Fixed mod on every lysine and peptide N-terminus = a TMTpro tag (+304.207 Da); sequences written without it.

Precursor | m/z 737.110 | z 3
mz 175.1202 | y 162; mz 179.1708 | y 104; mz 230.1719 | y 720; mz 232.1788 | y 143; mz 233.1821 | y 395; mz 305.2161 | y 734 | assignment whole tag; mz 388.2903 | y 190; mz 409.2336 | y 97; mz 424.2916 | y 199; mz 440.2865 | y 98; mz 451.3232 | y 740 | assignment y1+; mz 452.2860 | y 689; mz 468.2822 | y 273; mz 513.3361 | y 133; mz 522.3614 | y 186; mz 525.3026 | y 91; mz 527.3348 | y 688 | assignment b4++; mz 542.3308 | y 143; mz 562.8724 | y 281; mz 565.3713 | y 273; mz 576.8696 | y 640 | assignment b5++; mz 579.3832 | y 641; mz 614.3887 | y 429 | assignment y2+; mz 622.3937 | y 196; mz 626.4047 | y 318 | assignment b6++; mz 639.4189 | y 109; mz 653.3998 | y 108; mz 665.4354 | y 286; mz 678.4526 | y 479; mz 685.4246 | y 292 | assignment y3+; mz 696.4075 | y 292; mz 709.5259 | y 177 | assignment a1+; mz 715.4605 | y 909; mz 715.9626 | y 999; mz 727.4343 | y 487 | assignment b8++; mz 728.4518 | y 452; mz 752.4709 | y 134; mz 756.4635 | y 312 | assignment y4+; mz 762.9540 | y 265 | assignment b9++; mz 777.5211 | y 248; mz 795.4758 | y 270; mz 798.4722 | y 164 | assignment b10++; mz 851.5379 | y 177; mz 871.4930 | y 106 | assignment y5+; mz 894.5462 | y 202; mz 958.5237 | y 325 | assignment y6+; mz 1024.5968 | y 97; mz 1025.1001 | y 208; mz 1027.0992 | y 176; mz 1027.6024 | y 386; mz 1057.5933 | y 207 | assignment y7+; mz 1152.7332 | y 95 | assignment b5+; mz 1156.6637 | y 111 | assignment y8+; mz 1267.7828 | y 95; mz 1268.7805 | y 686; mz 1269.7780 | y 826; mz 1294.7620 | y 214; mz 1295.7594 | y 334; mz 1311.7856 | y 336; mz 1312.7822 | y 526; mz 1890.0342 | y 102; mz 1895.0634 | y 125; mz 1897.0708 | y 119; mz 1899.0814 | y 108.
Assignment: KSTQVVSDAAYK (firm)
Modified residues: only the fixed ones | Chemical formula: C80[13C]21H168N18[15N]6O29 | Monoisotopic mass: 2208.2936 Da | Matched intensity: 30% | Bond coverage: 8 of 11 | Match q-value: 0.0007 | Neutral mass: 2208.308 Da | Order not fixed by the main ion series: K1-Q4

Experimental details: The sample under study is from Mus musculus. The sample: run type: fraction series; material: hippocampus; fraction: 8. The digesting enzyme was trypsin. The instrument was Orbitrap Exploris 480, and the fragmentation method was HCD.